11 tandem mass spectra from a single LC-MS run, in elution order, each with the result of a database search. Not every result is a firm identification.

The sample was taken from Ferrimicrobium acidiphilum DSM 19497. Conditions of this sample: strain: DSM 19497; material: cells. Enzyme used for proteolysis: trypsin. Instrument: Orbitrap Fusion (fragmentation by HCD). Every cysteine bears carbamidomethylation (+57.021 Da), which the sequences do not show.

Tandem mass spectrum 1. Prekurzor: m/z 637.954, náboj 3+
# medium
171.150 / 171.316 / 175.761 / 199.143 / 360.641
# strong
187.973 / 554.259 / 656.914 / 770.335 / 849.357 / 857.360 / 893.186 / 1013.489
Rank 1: VVAFHGGGSGGSESESYER, probability 0.60; alternatively none of these, probability 0.40
Peak annotations: a2 at 171.150 | b2 at 199.143 | y4 at 554.259 | y6 at 770.335 | y17 2+ at 857.360 | b12 at 1013.489

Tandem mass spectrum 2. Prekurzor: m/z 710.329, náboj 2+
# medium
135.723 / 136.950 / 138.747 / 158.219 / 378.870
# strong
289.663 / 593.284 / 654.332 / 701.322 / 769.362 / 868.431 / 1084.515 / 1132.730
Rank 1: FSTSEVN(+0.98)NVEHR, probability 0.85; alternatively none of these, probability 0.15
Peak annotations: y10 2+ at 593.284 | y5 at 654.332 | precursor-H2O 2+ at 701.322 | y6 at 769.362 | y7 at 868.431 | y9 at 1084.515

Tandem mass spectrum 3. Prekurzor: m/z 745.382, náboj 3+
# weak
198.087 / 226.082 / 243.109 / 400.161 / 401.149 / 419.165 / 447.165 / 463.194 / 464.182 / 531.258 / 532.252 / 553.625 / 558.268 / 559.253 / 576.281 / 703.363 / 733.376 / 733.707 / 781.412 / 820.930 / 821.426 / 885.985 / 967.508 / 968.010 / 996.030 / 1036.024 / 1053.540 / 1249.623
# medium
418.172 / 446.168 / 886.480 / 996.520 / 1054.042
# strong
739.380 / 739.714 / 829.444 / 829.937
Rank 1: QNGYIPGVRPGQ(+0.98)ATQQYLSR, probability 0.30; alternatively QNGYIPGVRPGQATQQ(+0.98)YLSR, probability 0.30; alternatively QNGYIPGVRPGQATQ(+0.98)QYLSR, probability 0.30; alternatively none of these, probability 0.10
The doubt is over which residue is modified.
Peak annotations under the best match: b2-NH3 at 226.082 | b2 at 243.109 | b4-NH3 at 446.168 | b4 at 463.194 | b5-H2O at 558.268 | b5-NH3 at 559.253 | b5 at 576.281 | y12 2+ at 703.363 | precursor-H2O 3+ at 739.380 | precursor-NH3 3+ at 739.714 | y14 2+ at 781.412 | y15-H2O 2+ at 820.930 | y15-NH3 2+ at 821.426 | y15 2+ at 829.937 | y16 2+ at 886.480 | b9-H2O at 967.508 | y17 2+ at 968.010 | y18 2+ at 996.520 | y19 2+ at 1053.540 | y19 2+ 13C at 1054.042 | y11 at 1249.623

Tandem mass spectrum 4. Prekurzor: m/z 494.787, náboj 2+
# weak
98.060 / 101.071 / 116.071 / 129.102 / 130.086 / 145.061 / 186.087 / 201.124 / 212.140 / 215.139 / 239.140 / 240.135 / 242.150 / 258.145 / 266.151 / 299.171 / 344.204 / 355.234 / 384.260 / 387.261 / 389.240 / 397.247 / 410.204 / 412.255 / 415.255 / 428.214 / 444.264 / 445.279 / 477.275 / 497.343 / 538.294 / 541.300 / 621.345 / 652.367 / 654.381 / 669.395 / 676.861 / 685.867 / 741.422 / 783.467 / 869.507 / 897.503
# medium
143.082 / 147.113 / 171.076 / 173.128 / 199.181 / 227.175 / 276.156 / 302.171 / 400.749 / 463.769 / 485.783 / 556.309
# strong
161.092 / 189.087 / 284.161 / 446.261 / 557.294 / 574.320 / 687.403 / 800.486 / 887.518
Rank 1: TSLIQGLQ(+0.98)K, probability 0.99
Peak annotations: Q immonium at 101.071 | y1-H2O at 129.102 | y1-NH3 at 130.086 | y1 at 147.113 | a2 at 161.092 | b2-H2O at 171.076 | internal SL-CO at 173.128 | internal QG at 186.087 | b2 at 189.087 | internal LI-CO at 199.181 | internal SL at 201.124 | internal LI at 227.175 | internal IQ at 242.150 | y2-H2O at 258.145 | y2 at 276.156 | b3-H2O at 284.161 | internal IQG at 299.171 | b3 at 302.171 | y6 2+ at 344.204 | internal LIQ at 355.234 | a4 at 387.261 | y3 at 389.240 | b4-H2O at 397.247 | y7 2+ at 400.749 | internal LIQG at 412.255 | b4 at 415.255 | internal QGLQ(+0.98) at 428.214 | y8 2+ at 444.264 | y4 at 446.261 | precursor-H2O 2+ at 485.783 | y5-NH3 at 557.294 | y5 at 574.320 | y6 at 687.403 | y7-NH3 at 783.467 | y7 at 800.486 | y8-H2O at 869.507 | y8 at 887.518

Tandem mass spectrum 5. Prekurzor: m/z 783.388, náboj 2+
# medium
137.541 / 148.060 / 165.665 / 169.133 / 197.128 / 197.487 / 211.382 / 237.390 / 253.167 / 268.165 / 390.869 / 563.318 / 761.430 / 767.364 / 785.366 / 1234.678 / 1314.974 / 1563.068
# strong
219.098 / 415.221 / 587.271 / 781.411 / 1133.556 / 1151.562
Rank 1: TVEEQPTPPTAPVAE, probability 0.90
Peak annotations: y1 at 148.060 | internal PV-CO at 169.133 | internal PV at 197.128 | y2 at 219.098 | internal APV at 268.165 | y4 at 415.221 | internal PPTAPV at 563.318 | b5 at 587.271 | b7-H2O at 767.364 | y8 at 781.411 | b7 at 785.366 | b11-H2O at 1133.556 | b11 at 1151.562

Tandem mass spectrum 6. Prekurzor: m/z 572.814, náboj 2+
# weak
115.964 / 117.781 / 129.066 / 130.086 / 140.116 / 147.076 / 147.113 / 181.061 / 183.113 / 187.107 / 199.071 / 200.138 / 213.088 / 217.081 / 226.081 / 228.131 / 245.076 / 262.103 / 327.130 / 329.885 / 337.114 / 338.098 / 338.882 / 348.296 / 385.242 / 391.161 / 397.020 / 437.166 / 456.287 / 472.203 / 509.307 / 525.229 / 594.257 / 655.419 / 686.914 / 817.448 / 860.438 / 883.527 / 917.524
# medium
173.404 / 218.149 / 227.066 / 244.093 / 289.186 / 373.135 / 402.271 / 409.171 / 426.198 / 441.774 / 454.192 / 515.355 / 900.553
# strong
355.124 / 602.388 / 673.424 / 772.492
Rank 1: EN(+0.98)QVASLLAAK, probability 0.80; alternatively ENQ(+0.98)VASLLAAK, probability 0.15
The doubt is over which residue is modified.
Peak annotations under the best match: y1-NH3 at 130.086 | y1 at 147.113 | y2-H2O at 200.138 | a2 at 217.081 | y2 at 218.149 | b2-H2O at 227.066 | internal N(+0.98)Q at 244.093 | b2 at 245.076 | y3 at 289.186 | b3-H2O at 355.124 | b3 at 373.135 | y4-NH3 at 385.242 | y4 at 402.271 | y9-H2O 2+ at 441.774 | b4-H2O at 454.192 | b4 at 472.203 | y5 at 515.355 | b5-H2O at 525.229 | y6 at 602.388 | y7-H2O at 655.419 | y7 at 673.424 | y8 at 772.492 | y9-NH3 at 883.527 | y9 at 900.553

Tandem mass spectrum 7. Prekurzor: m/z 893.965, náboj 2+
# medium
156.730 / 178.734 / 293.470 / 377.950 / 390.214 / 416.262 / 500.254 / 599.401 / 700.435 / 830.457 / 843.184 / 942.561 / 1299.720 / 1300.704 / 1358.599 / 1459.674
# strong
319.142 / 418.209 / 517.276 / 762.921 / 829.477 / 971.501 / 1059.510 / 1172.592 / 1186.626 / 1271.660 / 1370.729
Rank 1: FDPQLDQ(+0.98)IETPITIR, probability 0.90
Peak annotations: y6 at 700.435 | y13 2+ at 762.921 | y7 at 829.477 | y8 at 942.561 | y10 at 1186.626 | y11 at 1299.720

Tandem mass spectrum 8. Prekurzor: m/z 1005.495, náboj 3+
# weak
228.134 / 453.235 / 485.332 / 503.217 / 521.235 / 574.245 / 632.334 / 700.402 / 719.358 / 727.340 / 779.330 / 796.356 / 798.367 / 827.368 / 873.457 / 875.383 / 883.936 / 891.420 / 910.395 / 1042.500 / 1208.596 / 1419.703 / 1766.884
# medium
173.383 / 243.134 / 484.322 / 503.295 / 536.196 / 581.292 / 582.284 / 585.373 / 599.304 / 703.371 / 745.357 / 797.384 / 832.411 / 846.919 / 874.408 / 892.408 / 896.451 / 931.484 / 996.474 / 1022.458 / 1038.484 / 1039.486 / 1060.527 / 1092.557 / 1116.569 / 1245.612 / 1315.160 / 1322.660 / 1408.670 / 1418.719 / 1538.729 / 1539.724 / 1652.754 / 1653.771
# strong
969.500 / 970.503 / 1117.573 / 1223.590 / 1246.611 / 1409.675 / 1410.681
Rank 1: VGNDPGARPQSGLSAADVVYEVQ(+0.98)AEGGITR, probability 0.90
Peak annotations: y5 at 503.295 | y6 at 632.334 | y7 at 703.371 | b17 2+ at 797.384 | y8 at 832.411 | b18 2+ at 846.919 | b19 2+ at 896.451 | y9 at 931.484 | b21 2+ at 1042.500 | y10 at 1060.527 | y11 at 1223.590 | y26 2+ at 1315.160 | y12 at 1322.660

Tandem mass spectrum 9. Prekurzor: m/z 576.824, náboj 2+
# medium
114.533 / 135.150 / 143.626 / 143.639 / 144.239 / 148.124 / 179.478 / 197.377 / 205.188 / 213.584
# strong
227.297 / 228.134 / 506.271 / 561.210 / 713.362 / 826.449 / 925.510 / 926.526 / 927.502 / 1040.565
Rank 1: LNVLDFLYR, probability 0.80; alternatively none of these, probability 0.20
Peak annotations: b2 at 228.134 | y5 at 713.362 | y6 at 826.449 | y7 at 925.510

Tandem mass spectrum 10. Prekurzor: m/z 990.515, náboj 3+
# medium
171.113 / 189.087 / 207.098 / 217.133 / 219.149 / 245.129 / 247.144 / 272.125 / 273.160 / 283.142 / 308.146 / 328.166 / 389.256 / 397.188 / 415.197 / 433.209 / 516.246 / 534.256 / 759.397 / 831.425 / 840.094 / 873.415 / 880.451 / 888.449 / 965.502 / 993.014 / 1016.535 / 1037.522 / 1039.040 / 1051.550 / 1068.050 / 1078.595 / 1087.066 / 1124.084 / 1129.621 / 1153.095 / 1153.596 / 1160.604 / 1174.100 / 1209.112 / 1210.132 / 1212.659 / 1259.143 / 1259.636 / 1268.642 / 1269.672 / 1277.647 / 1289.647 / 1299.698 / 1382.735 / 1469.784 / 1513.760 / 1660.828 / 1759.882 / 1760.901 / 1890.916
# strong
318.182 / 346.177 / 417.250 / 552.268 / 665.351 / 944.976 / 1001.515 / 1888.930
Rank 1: AVFVPNASYSGPVKPSLSQFVELPFTST, probability 0.90
Peak annotations: b2 at 171.113 | y2-H2O at 189.087 | y2 at 207.098 | internal PNA at 283.142 | y3 at 308.146 | b3 at 318.182 | internal PFT-H2O at 328.166 | internal PFT at 346.177 | a4 at 389.256 | b4 at 417.250 | internal PFTS at 433.209 | y5-H2O at 534.256 | y5 at 552.268 | y6 at 665.351 | b19 2+ at 965.502 | b20 2+ at 1039.040 | b22 2+ at 1153.095 | b22 2+ 13C at 1153.596 | y24-NH3 2+ at 1268.642 | b13 at 1289.647

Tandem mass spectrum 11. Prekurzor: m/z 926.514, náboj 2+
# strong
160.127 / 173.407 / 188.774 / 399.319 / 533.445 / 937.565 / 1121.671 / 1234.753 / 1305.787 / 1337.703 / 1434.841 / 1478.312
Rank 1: STGTAEAIALLFFLAAAGK, probability 0.90
Peak annotations: y9 at 937.565 | y11 at 1121.671 | y12 at 1234.753 | y13 at 1305.787 | y14 at 1434.841